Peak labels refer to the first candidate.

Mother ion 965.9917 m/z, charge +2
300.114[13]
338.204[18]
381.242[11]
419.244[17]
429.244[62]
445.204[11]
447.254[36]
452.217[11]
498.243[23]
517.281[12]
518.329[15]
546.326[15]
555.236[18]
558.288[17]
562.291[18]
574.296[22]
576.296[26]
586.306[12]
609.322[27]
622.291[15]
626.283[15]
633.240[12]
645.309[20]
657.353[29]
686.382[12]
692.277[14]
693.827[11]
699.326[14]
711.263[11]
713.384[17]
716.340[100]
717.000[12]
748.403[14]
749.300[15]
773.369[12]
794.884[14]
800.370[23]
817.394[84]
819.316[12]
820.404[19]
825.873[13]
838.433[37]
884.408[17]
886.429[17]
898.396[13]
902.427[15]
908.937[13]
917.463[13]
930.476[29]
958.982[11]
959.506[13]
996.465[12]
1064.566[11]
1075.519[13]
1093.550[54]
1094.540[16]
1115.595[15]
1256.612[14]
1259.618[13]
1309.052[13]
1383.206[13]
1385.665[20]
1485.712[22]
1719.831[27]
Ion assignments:
- y6, 716.340
- y7, 817.394
- b4-H2O, 429.244
- y9, 1093.550
- b7, 838.433
- b4, 447.254
- b6-H2O, 657.353
- y8, 930.476
- y7-NH3, 800.370
- y4, 498.243
- y11, 1385.665
- y5, 645.309
- a5, 518.329
- b5, 546.326
- y10, 1256.612
- y6-NH3, 699.326
- y9-H2O, 1075.519
Best candidate: VISFVEYYLTAFHEGR (99%)
Modified residues: none | Chemical formula: C92H131N21O25 | Calculated mass: 1929.9625 Da | Precursor mass error: +3.3 ppm | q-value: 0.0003 | From protein: Oxysterol-binding protein-related protein 10 (Osbpl10, S4R1M9) | Location: 457-472 | Organism: Mus musculus | Neutral mass: 1929.969 Da

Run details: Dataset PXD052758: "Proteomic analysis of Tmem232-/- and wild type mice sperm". Sample source (organism): Mus musculus. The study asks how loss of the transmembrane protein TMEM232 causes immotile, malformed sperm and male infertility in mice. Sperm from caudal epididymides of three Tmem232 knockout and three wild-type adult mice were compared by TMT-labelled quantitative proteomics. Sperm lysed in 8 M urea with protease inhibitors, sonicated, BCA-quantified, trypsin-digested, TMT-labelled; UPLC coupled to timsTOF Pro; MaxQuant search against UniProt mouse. Experimental condition: material: sperm from caudal epididymis; time: 8 weeks old; multiplexed genotypes: Tmem232 knockout and wild type. The protease used was trypsin. Note that the instrument was timsTOF Pro. Fragment m/z values are singly charged equivalents where a charge could be assigned, and as recorded otherwise.